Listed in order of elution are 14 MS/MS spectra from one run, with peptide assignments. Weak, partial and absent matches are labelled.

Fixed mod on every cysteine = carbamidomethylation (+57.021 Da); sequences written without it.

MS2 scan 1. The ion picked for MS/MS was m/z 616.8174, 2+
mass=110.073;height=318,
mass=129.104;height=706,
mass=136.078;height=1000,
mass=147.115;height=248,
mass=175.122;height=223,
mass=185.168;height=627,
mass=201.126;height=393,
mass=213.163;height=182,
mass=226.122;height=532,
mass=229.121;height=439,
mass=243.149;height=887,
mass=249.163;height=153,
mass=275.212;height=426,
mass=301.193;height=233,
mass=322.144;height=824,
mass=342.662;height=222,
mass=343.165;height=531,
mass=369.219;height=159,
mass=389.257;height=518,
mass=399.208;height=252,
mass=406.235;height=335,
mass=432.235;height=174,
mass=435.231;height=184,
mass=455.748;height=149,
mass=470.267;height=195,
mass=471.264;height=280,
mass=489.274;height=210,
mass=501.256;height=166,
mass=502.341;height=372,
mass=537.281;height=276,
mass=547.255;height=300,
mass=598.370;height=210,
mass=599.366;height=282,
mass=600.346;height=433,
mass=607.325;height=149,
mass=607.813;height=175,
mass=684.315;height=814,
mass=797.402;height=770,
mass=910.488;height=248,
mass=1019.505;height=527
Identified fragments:
  110.073 immonium H
  136.078 immonium Y
  175.122 y1
  322.144 b3
  342.662 y5(2+)
  343.165 y5(2+) iso1
  399.208 y6(2+)
  435.231 b4
  455.748 y7(2+)
  537.281 y8(2+)
  547.255 y4
  684.315 y5
  797.402 y6
  910.488 y7
Rank 1: SAYILHENER at M+1
Confidence in the match: 99%
Alternative assignments: n/a

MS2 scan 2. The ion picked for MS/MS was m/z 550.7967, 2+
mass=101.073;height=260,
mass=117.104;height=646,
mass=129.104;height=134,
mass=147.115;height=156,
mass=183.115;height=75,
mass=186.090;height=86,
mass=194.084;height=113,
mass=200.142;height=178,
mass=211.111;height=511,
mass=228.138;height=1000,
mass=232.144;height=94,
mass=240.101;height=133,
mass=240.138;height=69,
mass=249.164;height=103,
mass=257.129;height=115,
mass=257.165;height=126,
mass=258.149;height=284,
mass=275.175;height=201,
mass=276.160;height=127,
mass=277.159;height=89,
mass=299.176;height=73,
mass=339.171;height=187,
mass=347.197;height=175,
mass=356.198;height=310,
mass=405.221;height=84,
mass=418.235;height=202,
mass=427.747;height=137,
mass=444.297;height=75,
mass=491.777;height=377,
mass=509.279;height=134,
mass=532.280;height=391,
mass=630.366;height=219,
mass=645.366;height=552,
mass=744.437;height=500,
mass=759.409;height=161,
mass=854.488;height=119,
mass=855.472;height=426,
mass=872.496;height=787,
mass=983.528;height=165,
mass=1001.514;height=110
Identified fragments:
  101.073 immonium Q
  129.104 a2
  232.144 y2
  444.297 y4
  630.366 y6
  759.409 y7
  1001.514 y10
Rank 1: VGGQEGEVIGR
Confidence in the match: 90%
Alternative assignments: n/a

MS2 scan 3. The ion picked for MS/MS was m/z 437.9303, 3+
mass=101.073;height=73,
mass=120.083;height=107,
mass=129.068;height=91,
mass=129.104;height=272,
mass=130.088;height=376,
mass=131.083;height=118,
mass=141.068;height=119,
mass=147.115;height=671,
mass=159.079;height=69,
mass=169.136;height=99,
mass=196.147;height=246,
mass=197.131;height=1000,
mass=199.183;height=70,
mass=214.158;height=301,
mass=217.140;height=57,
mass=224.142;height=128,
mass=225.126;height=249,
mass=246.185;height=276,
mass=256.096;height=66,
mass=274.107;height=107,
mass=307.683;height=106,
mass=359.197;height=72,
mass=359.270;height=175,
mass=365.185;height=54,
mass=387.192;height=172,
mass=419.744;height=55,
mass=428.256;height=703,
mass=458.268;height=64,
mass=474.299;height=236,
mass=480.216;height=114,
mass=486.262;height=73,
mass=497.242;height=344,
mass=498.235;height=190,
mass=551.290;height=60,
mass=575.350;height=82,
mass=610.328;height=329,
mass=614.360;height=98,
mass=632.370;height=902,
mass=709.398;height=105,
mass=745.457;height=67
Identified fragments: none
Rank 1: unknown

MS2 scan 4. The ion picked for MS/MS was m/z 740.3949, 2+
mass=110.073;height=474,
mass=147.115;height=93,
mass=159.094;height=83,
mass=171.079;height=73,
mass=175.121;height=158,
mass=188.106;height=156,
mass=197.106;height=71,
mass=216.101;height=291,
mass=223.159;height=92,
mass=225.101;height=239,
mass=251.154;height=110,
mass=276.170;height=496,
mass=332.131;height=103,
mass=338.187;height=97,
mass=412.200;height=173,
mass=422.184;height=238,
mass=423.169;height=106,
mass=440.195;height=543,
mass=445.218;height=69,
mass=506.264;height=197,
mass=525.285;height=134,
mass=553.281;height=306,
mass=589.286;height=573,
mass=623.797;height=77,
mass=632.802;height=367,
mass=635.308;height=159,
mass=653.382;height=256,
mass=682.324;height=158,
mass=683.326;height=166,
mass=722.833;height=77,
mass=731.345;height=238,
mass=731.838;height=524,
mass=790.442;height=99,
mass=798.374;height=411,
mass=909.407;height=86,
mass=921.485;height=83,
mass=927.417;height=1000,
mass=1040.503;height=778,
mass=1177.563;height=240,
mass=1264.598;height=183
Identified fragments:
  110.073 immonium H
  175.121 y1
  332.131 b3
  445.218 b4
  653.382 y6
  790.442 y7
  921.485 y8
Rank 1: EMAIIMHPAPVNR at M+1
Confidence in the match: 75%
Alternative assignments: something unlisted, 25%

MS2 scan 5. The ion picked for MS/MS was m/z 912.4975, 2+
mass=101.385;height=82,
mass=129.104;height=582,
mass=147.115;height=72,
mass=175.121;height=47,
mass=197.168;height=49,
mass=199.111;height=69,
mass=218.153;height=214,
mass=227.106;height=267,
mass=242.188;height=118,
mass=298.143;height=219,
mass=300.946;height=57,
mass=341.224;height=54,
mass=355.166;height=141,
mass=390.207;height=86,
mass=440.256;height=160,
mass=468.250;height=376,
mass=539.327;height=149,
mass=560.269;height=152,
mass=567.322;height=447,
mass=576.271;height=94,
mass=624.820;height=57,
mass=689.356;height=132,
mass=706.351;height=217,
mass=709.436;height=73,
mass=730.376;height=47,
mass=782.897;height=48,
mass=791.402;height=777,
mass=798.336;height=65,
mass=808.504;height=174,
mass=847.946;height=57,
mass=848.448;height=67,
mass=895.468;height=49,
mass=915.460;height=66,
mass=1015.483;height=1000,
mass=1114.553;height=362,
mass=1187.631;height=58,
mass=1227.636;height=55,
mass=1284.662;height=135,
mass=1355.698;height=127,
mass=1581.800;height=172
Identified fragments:
  129.104 y1-H2O
  147.115 y1
  199.111 internal PE-CO
  218.153 y2
  227.106 internal PE
  242.188 b2
  298.143 internal PEA
  341.224 internal AGIV
  355.166 internal PEAG
  390.207 y4
  468.250 internal PEAGI
  539.327 b5
  567.322 internal PEAGIV
  576.271 y6
  689.356 y7
  709.436 b7
  782.897 y16-NH3(2+)
  791.402 y16(2+)
  808.504 b8
  847.946 y17(2+)
  848.448 y17(2+) iso1
  1015.483 y10
  1114.553 y11
  1227.636 y12
  1284.662 y13
  1355.698 y14
  1581.800 y16
Rank 1: KIPEAGIVPNDLGEGDAK at M+1
Confidence in the match: 99%
Alternative assignments: n/a

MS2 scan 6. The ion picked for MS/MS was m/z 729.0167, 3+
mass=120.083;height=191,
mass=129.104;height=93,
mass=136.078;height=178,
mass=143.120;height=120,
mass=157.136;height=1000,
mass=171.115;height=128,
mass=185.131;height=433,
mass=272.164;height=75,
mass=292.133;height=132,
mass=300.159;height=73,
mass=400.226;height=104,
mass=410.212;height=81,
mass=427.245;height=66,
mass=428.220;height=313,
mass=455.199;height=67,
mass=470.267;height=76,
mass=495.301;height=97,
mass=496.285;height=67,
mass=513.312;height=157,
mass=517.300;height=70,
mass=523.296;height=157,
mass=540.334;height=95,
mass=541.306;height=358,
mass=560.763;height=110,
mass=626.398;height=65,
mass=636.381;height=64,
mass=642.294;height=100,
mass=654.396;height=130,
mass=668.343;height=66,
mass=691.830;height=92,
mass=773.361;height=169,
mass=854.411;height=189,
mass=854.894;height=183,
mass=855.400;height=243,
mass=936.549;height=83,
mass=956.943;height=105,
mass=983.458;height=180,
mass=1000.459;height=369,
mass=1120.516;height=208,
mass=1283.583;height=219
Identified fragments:
  120.083 immonium F
  136.078 immonium Y
  157.136 a2
  185.131 b2
  272.164 b3
  292.133 internal YQ
  455.199 internal SGFY
  560.763 y9(2+)
  642.294 y10(2+)
  668.343 y5
  691.830 y11(2+)
  773.361 y12(2+)
  854.411 y7
  854.894 y13(2+)
  855.400 y13(2+) iso1
  956.943 y15(2+)
  983.458 y8
  1000.459 y16(2+)
  1120.516 y9
  1283.583 y10
Rank 1: ALSGFYYVYHEGETYQTR at M+1
Confidence in the match: 99%
Alternative assignments: n/a

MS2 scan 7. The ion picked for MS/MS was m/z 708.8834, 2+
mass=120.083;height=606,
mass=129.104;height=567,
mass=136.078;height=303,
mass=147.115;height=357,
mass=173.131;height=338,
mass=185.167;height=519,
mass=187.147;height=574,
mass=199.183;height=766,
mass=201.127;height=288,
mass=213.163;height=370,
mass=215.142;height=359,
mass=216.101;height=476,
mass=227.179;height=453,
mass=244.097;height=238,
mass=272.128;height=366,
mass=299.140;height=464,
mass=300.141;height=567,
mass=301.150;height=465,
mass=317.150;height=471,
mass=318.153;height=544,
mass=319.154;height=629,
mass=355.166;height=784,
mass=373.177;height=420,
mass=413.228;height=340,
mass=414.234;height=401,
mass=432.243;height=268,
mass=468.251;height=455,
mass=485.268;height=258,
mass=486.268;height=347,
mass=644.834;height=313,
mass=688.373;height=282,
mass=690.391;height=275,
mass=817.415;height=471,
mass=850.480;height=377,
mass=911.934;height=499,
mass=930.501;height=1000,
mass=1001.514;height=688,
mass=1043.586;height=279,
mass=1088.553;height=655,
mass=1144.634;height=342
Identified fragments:
  129.104 y1-H2O
  147.115 y1
  272.128 b3
  355.166 b4-H2O
  373.177 b4
  468.251 b5-H2O
  688.373 y6
  817.415 y7
  930.501 y8
  1043.586 y9
  1144.634 y10
Rank 1: DGVTILEDNNVVK at M+1
Confidence in the match: 99%
Alternative assignments: n/a

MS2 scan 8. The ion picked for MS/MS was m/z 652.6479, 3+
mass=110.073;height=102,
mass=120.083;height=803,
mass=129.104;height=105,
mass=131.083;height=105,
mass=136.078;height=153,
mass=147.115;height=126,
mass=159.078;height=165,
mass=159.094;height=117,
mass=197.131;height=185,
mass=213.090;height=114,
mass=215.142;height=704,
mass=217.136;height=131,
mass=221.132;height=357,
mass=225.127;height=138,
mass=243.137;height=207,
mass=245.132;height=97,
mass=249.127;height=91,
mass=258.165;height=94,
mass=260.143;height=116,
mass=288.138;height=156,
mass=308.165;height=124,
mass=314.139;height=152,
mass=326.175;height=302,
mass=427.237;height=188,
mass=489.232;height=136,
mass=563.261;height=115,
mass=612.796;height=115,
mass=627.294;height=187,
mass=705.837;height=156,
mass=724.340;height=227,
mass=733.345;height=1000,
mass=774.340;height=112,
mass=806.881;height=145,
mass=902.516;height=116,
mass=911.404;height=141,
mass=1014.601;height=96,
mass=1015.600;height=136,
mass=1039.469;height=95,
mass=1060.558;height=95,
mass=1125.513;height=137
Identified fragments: none
Rank 1: no peptide assigned

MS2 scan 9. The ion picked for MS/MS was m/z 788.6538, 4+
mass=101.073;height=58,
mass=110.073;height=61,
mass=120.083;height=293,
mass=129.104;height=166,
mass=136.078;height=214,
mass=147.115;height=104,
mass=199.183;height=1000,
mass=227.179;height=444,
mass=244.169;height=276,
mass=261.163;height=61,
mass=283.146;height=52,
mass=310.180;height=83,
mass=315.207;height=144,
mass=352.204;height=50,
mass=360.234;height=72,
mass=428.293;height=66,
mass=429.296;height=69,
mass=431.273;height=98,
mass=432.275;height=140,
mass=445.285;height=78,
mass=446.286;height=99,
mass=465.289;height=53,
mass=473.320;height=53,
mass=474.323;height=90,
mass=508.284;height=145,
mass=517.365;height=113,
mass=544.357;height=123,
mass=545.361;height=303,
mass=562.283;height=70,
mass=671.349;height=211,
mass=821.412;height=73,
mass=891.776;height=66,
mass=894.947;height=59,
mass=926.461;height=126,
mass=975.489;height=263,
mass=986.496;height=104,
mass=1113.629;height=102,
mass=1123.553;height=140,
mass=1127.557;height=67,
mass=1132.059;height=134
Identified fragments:
  101.073 immonium Q
  110.073 immonium H
  120.083 immonium F
  129.104 y1-H2O
  136.078 immonium Y
  147.115 y1
  199.183 a2
  227.179 b2
  261.163 internal IF
  310.180 y2
  508.284 y4
  562.283 y9(2+)
  671.349 y5
  821.412 y13(2+)
  894.947 y14(2+)
  986.496 y8
  1123.553 y9
  1132.059 y18(2+)
Rank 1: LIFSQGN[Deamidated]KPDVYFYNQLHSLDYPTYK
Confidence in the match: 55%
Alternative assignments: LIFSQGNKPDVYFYNQLHSLDYPTYK at M+1, 25%; LIFSQ[Deamidated]GNKPDVYFYNQLHSLDYPTYK, 5%

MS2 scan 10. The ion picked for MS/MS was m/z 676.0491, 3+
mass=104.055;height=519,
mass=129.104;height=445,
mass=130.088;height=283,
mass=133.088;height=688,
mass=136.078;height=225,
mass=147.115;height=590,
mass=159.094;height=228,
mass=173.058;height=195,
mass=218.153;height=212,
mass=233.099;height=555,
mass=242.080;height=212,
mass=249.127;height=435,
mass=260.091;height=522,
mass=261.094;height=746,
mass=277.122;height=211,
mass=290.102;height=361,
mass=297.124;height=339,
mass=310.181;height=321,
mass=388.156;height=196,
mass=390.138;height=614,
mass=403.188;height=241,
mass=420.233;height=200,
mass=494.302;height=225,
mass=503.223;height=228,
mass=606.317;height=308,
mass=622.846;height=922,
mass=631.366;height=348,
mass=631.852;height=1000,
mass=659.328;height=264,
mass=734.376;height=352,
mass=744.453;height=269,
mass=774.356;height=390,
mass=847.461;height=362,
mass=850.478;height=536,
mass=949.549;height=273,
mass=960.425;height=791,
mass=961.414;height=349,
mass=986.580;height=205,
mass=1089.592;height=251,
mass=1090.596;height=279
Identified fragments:
  129.104 a2
  130.088 y1-NH3
  147.115 y1
  734.376 b14(2+)
  847.461 b16(2+)
Rank 1: GVNDQKEQALELAALLANK at M+1
Confidence in the match: 30%
Alternative assignments: something unlisted, 70%

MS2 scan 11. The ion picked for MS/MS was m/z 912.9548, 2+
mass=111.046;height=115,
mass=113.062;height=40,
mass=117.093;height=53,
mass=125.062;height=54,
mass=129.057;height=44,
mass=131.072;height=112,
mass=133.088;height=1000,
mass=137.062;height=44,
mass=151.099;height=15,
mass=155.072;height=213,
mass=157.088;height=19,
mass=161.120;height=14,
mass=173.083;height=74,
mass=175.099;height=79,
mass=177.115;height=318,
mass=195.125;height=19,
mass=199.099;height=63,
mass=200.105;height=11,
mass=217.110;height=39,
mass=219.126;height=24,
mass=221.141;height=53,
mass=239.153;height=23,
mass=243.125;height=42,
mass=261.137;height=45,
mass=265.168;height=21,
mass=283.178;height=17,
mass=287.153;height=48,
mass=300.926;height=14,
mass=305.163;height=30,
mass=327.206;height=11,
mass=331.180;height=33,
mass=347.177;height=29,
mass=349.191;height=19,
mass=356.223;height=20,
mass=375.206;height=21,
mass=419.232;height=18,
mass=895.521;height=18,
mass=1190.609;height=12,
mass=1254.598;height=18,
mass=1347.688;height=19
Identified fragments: none
Rank 1: unidentified

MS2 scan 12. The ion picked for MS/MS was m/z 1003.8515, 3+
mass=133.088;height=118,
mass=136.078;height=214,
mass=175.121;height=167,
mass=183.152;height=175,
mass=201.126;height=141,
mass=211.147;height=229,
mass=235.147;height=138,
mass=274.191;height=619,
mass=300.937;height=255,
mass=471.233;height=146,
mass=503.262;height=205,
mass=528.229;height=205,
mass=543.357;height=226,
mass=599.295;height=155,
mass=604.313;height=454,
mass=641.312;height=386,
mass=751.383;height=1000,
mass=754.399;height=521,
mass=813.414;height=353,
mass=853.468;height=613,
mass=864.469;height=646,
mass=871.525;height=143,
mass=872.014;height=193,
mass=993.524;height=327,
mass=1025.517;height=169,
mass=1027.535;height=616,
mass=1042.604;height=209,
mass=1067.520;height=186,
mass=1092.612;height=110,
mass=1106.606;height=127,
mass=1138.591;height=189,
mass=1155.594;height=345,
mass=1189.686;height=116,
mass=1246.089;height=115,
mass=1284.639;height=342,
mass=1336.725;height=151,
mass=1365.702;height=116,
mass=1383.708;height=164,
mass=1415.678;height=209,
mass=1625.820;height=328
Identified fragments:
  136.078 immonium Y
  175.121 y1
  183.152 internal PL-CO
  211.147 internal PL
  274.191 y2
  471.233 internal PLME
  503.262 y4
  528.229 b5
  599.295 internal PLMEQ
  604.313 y5
  641.312 b6
  751.383 y6
  754.399 b7
  813.414 y13(2+)
  853.468 b8
  864.469 y7
  1025.517 b10
  1027.535 y8
  1155.594 y9
  1284.639 y10
  1365.702 b14-H2O
  1383.708 b14
  1415.678 y11
  1625.820 y13
Rank 1: GDHFALLVN[Deamidated]GLGSTPLMEQYIFTNDVR at M+1
Confidence in the match: 90%
Alternative assignments: n/a

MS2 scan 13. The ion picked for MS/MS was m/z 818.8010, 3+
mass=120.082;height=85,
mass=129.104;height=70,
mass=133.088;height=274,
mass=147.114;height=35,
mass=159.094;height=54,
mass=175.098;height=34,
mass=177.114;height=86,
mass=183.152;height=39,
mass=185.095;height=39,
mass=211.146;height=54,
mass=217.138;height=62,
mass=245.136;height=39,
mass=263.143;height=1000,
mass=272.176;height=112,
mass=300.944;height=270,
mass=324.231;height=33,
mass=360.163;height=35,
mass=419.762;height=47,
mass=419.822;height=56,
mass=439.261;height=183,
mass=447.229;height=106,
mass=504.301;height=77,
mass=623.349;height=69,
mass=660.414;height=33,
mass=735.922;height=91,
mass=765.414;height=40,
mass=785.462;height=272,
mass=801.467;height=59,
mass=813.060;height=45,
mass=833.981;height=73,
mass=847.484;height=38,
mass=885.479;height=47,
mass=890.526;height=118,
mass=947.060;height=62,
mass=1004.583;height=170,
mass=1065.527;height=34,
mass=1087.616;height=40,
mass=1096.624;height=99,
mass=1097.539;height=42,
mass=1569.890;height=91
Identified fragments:
  120.082 immonium F
  183.152 internal PL-CO
  185.095 internal PS
  211.146 internal PL
  263.143 y2
  324.231 internal PIL
  439.261 internal EPLV
  447.229 y4
  504.301 b5
  623.349 internal PILDPS
  735.922 b13(2+)
  765.414 b7
  785.462 b14(2+)
  833.981 b15(2+)
  885.479 y8
  890.526 b16(2+)
  947.060 b17(2+)
  1004.583 b18(2+)
  1087.616 b20-H2O(2+)
  1096.624 b20(2+)
  1569.890 b14
Rank 1: GPVHLNFPLREPLVPILDPSPF
Confidence in the match: 90%
Alternative assignments: n/a

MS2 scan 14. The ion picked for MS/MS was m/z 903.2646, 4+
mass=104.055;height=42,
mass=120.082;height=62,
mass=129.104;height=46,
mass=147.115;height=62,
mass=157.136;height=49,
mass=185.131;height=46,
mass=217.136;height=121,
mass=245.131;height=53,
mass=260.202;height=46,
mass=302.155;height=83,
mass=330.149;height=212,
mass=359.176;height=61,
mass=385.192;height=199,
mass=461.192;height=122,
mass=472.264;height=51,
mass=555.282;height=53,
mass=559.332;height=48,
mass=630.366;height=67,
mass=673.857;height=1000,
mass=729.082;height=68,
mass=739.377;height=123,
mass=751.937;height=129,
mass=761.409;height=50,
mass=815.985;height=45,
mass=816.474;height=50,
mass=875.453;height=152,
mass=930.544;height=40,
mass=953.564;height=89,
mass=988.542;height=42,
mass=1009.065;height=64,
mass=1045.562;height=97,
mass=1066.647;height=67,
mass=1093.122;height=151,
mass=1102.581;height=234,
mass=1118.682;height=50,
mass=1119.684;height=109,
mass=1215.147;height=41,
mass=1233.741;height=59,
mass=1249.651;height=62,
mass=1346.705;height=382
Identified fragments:
  104.055 immonium M
  129.104 y1-H2O
  147.115 y1
  157.136 a2
  185.131 b2
  260.202 y2
  729.082 y21(3+)
  751.937 b14-H2O(2+)
  815.985 y15(2+)
  953.564 b9
  1009.065 y19(2+)
  1066.647 b10
  1093.122 y21(2+)
  1215.147 y23(2+)
Rank 1: AIAMKPDILLLDEPASALDPISTSKVEDTLLSLK at M+2
Confidence in the match: 60%
Alternative assignments: something unlisted, 40%

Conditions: Sample conditions: material: bacterial cells; medium: meat simulation medium; time: exponential growth phase. Proteins were cut into peptides with trypsin. The fragmentation method was HCD, and the measurements were made on Q Exactive HF-X.